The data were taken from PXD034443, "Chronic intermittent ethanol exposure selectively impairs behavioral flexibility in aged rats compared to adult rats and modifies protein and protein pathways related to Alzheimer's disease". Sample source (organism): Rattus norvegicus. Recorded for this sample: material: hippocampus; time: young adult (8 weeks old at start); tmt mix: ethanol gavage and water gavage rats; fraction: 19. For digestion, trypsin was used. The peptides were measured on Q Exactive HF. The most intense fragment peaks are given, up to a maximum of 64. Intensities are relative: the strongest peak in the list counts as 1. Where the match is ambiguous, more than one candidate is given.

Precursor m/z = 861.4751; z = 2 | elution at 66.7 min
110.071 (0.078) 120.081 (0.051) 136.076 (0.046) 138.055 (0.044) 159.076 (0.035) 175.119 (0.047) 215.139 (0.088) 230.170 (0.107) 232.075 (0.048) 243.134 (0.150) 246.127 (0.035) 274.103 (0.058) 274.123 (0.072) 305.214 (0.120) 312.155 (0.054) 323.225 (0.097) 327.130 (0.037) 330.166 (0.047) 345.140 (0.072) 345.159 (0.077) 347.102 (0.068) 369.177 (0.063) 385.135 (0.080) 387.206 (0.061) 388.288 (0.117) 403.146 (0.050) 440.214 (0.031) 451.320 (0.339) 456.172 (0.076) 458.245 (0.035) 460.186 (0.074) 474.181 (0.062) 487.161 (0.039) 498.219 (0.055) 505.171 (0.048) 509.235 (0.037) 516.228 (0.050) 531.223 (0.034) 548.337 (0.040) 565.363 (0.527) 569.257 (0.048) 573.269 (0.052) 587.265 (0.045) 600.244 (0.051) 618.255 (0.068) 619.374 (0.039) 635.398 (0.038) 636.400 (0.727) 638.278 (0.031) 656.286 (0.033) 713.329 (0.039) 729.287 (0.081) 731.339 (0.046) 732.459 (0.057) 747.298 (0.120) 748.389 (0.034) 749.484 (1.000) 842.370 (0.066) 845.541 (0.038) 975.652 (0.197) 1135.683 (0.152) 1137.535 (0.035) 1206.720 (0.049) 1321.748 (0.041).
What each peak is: 159.076 -> internal SA; 215.139 -> a2+; 232.075 -> internal AC(cam); 243.134 -> b2+; 246.127 -> internal C(cam)L-CO; 274.103 -> internal SAD; 274.123 -> internal C(cam)L; 305.214 -> intact tag; 312.155 -> b3-H2O+; 330.166 -> b3+; 345.140 -> internal SADA; 345.159 -> internal AC(cam)L; 347.102 -> internal DAC(cam); 387.206 -> internal C(cam)LI; 403.146 -> internal ESAD; 451.320 -> y1+; 458.245 -> internal AC(cam)LI; 460.186 -> internal DAC(cam)L; 498.219 -> b5-H2O+; 516.228 -> b5+; 548.337 -> y2-NH3+; 565.363 -> y2+; 569.257 -> b6-H2O+; 587.265 -> b6+; 619.374 -> y3-NH3+; 636.400 -> y3+; 729.287 -> b7-H2O+; 732.459 -> y4-NH3+; 747.298 -> b7+; 749.484 -> y4+; 842.370 -> b8-H2O+; 845.541 -> y5-NH3+; 975.652 -> y6+; 1135.683 -> y7+; 1206.720 -> y8+; 1321.748 -> y9+
ID: IESADAC(cam)LILANK(tmtpro)
Match probability: 0.99
PTMs: carbamidomethylation on C7 and a TMTpro tag on K13 | Elemental formula: C68[13C]7H129N17[15N]2O24S | Theoretical neutral mass: 1720.9354 Da | Backbone bonds with an ion: 10 of 12 | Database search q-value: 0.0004 | Neutral mass: 1720.936 Da